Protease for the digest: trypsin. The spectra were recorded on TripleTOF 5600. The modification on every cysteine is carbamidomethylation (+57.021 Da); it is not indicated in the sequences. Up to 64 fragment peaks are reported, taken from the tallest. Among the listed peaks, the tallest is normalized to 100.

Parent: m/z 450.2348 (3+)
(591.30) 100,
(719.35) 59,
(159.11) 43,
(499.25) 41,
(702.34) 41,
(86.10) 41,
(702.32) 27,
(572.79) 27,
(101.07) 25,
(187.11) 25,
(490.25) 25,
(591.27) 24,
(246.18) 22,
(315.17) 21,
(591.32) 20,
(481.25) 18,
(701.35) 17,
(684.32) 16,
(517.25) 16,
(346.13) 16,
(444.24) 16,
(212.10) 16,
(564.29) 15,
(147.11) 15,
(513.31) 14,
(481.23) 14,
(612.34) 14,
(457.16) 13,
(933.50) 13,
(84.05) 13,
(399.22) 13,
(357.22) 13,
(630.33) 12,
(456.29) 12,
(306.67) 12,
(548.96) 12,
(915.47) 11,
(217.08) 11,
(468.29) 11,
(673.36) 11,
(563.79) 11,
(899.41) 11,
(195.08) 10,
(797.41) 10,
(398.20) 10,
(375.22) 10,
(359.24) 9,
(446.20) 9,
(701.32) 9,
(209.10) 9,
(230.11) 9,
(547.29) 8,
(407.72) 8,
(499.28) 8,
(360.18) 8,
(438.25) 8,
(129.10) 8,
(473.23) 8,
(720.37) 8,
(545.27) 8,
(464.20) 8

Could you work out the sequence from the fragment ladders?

The neutral mass is 1347.683 Da for the 3+ precursor at m/z 450.2348.

y series, read from the C-terminus, beginning at water plus a proton (19.018):
y1 147.11: +128.09 = K
y2 246.18: +99.07 = V
y3 375.22: +129.04 = E
y4 490.25: +115.03 = D
y5 591.30: +101.05 = T
y6 719.35: +128.05 = Q
y8 933.50: +214.15 = a gap, perhaps L/I + T
From the last y ion to the intact peptide (MH+): 415.19 = a gap (residues unknown)

Beginning at a proton (1.007), read the b ions from the N-terminus:
b2 187.11: +186.10 = a gap, perhaps S + V
b3 315.17: +128.06 = Q
b5 517.25: +202.08 = a gap, perhaps A + M, or T + T

Given the precursor mass, the b ion at 315.17 and the y ion at 933.50 break bonds that are 101.03 apart: T
Given the precursor mass, the b ion at 517.25 and the y ion at 933.50 break bonds that are 101.05 apart: T
Given the precursor mass, the b ion at 517.25 and the y ion at 719.35 break bonds that are 113.10 apart: L/I

Result: [186.10 Da]QTTLQTDEVK, incomplete where a mass is shown. L stands for leucine or isoleucine, which have the same mass.

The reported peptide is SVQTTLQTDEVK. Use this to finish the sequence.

SV accounts for the 186.10 gap (calc. 186.100).
Peptide mass: 1347.688 Da (calculated).

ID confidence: 0.99
Annotated peaks:
imm. E-H2O: 84.05
imm. L/I: 86.10
imm. Q: 101.07
y(1): 147.11
a(2): 159.11
b(2): 187.11
int TD: 217.08
y(2): 246.18
b(3): 315.17
int TDE: 346.13
y(3)-H2O: 357.22
y(6)++: 360.18
y(3): 375.22
b(4)-H2O: 398.20
y(7)-H2O++: 407.72
prec-H2O+++: 444.24
y(4)-NH3: 473.23
y(4): 490.25
b(5)-H2O: 499.25
b(5): 517.25
y(10)-H2O++: 572.79
y(5): 591.30
b(6)-H2O: 612.34
y(6)-H2O: 701.35
y(6)-NH3: 702.34
y(6): 719.35
y(8)-H2O: 915.47
y(8): 933.50